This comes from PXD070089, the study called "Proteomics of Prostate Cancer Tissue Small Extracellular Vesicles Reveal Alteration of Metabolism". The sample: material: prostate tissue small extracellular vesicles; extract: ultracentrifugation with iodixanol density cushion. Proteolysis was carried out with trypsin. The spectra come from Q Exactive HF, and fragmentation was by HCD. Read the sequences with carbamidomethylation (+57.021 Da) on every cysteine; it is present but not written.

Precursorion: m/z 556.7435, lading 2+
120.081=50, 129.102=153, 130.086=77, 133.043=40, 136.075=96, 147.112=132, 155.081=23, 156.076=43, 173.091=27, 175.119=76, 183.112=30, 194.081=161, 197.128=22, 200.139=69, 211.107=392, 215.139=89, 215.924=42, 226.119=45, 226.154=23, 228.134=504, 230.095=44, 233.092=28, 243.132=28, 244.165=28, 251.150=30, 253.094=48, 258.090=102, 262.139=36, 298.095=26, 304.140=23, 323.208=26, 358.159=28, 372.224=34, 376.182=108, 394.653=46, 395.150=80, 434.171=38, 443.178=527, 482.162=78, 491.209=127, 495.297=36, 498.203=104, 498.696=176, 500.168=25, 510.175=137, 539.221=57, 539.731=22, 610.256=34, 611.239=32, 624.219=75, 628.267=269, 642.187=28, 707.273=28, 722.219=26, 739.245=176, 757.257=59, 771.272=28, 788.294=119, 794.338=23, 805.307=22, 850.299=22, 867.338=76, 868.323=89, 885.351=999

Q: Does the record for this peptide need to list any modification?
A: No, none to report.

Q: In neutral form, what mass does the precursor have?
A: The neutral mass is 1111.472 Da, from (m/z − 1.00728) × 2.

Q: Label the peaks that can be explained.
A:
m/z 147.112: y1 +K
m/z 262.139: y2 +D
m/z 376.182: y3 +N
m/z 491.209: y4 +D
m/z 628.267: y5 +H
m/z 788.294: y6 +C
m/z 394.653: y6++
m/z 885.351: y7 +P
m/z 443.178: y7++
m/z 228.134: b2 +VQ
m/z 129.102: y1-H2O
m/z 130.086: y1-NH3
m/z 610.256: y5-H2O
m/z 611.239: y5-NH3
m/z 771.272: y6-NH3
m/z 867.338: y7-H2O
m/z 868.323: y7-NH3
m/z 434.171: y7-H2O++
m/z 498.203: y8-H2O++
m/z 498.696: y8-NH3++
m/z 211.107: b2-NH3
m/z 200.139: a2
m/z 226.119: internal-QP
m/z 230.095: internal-PC-CO
m/z 253.094: internal-HD
m/z 258.090: internal-PC
m/z 298.095: internal-CH
m/z 395.150: internal-PCH
m/z 482.162: internal-HDND
m/z 510.175: internal-PCHD
m/z 624.219: internal-PCHDN
m/z 739.245: internal-PCHDND
m/z 133.043: imm C(cam)

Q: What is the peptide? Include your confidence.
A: VQPCHDNDK [secure]

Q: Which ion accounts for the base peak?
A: m/z 885.351 is assigned as y7, that is, the last 7 residues (PCHDNDK), charge 1+.

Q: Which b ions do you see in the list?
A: b2.

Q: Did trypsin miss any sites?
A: No missed sites.